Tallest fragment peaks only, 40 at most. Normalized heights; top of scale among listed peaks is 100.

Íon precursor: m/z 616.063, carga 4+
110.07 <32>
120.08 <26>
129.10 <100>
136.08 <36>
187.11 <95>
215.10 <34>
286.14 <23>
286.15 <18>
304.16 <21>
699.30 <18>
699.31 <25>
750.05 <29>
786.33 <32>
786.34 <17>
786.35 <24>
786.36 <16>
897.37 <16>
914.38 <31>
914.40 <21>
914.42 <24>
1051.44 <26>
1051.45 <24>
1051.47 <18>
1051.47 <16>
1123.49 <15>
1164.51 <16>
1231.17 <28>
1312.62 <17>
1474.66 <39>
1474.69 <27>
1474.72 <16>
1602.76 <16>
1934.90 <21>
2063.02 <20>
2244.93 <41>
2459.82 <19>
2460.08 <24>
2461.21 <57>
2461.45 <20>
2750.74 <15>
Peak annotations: [(110.07, "immonium H"), (120.08, "immonium F"), (136.08, "immonium Y"), (187.11, "a2"), (215.10, "b2"), (286.14, "b3"), (286.15, "y2-H2O"), (304.16, "y2"), (699.31, "y5"), (786.34, "y6"), (897.37, "y7-NH3"), (914.40, "y7"), (1051.45, "y8"), (1164.51, "y9"), (1474.66, "y11"), (1602.76, "y12"), (1934.90, "y15"), (2063.02, "y16"), (2461.21, "precursor")]
Ranked matches:
- DVALKNFAKYFLHQSHEERE (99%)
Modified residues: none
Chemical formula: C111H165N31O33
Intensity explained: 50%
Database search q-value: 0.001
Protein match: Ferritin heavy chain (FTH1, P02794)
Order not fixed by the main ion series: D1-V2, N6-A8, Y10-F11, H16-E18, R19-E20

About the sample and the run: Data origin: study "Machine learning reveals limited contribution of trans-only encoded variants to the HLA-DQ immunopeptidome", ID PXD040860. Sample organism: Homo sapiens. Sample details: run type: fraction series; strain: IHW09072; material: HLA-homozygous B lymphoblastoid cells; medium: RPMI with 15% fetal bovine serum and sodium pyruvate; extract: HLA-DQ-bound peptides (SPVL3 antibody affinity eluate); fraction: RP-HPLC fraction 24. Sample preparation did not include digestion with a protease. Data were collected on TripleTOF 5600.